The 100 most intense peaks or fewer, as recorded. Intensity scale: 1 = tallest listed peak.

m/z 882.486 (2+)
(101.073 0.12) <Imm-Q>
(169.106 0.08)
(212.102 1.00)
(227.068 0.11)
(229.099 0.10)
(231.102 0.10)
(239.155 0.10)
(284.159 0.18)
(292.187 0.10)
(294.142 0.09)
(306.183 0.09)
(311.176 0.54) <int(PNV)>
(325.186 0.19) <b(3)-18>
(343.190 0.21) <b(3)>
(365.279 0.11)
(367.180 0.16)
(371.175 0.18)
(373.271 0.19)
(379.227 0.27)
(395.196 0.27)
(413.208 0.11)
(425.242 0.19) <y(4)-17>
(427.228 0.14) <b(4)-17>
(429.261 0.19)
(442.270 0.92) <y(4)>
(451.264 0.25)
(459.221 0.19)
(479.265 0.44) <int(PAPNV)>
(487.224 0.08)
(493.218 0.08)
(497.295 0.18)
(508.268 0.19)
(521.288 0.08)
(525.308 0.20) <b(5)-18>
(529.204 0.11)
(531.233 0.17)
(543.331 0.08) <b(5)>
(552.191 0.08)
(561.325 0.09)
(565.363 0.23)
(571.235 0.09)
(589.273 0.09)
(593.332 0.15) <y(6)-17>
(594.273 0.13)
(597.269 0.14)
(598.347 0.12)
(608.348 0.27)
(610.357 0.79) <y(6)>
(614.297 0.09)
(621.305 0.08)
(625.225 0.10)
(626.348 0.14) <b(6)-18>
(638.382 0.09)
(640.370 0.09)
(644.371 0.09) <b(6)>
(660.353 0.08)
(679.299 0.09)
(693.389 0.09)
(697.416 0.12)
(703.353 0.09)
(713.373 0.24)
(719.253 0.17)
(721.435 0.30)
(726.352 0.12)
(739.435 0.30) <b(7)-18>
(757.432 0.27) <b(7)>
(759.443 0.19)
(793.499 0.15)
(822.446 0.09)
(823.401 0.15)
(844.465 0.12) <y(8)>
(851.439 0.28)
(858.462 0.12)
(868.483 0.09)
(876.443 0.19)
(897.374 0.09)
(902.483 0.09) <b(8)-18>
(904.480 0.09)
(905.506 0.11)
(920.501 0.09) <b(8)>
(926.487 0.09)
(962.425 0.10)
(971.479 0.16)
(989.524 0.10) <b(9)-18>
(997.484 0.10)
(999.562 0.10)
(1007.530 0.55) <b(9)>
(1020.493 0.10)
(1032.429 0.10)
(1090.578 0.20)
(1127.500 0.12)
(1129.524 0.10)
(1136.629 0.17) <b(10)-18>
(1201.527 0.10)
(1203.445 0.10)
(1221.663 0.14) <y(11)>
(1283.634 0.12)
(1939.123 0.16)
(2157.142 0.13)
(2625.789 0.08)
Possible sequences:
#1 TLQTVTIYSFPAPNVI (confidence 0.99)
Theoretical neutral mass: 1762.9505 Da
Intensity explained: 35%
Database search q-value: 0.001
From protein: Intercellular adhesion molecule 1 (ICAM1, P05362)
Protein positions: 301-316
Species: Homo sapiens
Observed mass: 1762.957 Da

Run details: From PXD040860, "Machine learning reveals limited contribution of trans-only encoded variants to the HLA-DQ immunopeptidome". Sample source (organism): Homo sapiens. Recorded for this sample: run type: fraction series; strain: IHW09052; material: HLA-homozygous B lymphoblastoid cells; medium: RPMI with 15% fetal bovine serum and sodium pyruvate; extract: HLA-DQ-bound peptides (SPVL3 antibody affinity eluate); fraction: RP-HPLC fraction 26. No protease digestion was performed before the peptides were measured. Acquisition was done on TripleTOF 5600.